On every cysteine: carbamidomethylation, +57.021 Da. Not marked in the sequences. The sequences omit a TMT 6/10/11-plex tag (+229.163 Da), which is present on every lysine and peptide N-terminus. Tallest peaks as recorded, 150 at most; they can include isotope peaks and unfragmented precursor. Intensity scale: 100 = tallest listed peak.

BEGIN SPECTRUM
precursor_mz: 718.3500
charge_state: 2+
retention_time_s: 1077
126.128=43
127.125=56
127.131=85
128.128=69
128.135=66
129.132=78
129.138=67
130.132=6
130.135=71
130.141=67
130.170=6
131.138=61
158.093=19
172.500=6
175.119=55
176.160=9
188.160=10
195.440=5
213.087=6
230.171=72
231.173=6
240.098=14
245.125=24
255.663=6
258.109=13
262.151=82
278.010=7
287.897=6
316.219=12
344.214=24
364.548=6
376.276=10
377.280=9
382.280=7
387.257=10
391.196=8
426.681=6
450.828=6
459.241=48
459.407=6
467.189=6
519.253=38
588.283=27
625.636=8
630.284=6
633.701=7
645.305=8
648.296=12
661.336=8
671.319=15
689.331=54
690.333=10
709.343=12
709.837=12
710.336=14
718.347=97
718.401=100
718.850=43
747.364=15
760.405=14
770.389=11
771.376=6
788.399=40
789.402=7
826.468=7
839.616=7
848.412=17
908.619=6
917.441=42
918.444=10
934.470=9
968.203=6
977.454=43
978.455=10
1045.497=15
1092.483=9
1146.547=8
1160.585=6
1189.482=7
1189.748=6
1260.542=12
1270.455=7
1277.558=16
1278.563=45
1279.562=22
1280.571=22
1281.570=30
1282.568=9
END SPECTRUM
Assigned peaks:
  175.119 y(1) +R
  262.151 y(2) +S
  391.196 y(3) +E
  519.253 y(4) +Q
  648.296 y(5) +E
  747.364 y(6) +V
  848.412 y(7) +T
  977.454 y(8) +E
  1092.483 y(9) +D
  344.214 b(1) +N
  459.241 b(2) +D
  588.283 b(3) +E
  689.331 b(4) +T
  788.399 b(5) +V
  917.441 b(6) +E
  1045.497 b(7) +Q
  158.093 y(1)-NH3
  245.125 y(2)-NH3
  630.284 y(5)-H2O
  671.319 b(4)-H2O
  770.389 b(5)-H2O
  771.376 b(5)-NH3
  316.219 a(1)
  661.336 a(4)
  760.405 a(5)
  709.343 p-H2O²⁺
  718.347 p²⁺
  240.098 internal EQ-H2O
  258.109 internal EQ
  230.171 tag ion
  126.128 tag reporter
  127.125 tag reporter
  127.131 tag reporter
  128.128 tag reporter
  128.135 tag reporter
  129.132 tag reporter
  129.138 tag reporter
  130.132 tag reporter
  130.135 tag reporter
  130.141 tag reporter
  131.138 tag reporter
  231.173 tag ion iso1
  690.333 b(4) iso1
  718.850 p²⁺ iso1
  789.402 b(5) iso1
  918.444 b(6) iso1
  978.455 y(8) iso1
Interpretation: NDETVEQESR
Confidence in the match: high, 99%
Modified residues: only the fixed ones
Elemental formula: C54[13C]4H95N16[15N]O25
Calculated mass: 1434.6790 Da
Mass error: +4.5 ppm
Cleavages seen: 9 of 9
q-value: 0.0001
Source protein: G-protein coupled receptor-associated sorting protein 2 (Gprasp2, Q8BUY8)
Taxon: Mus musculus
Neutral mass: 1434.685 Da
Residues the ladder does not order: none

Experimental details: The sample is from Mus musculus. Enzyme: trypsin. Run on Orbitrap Fusion Lumos.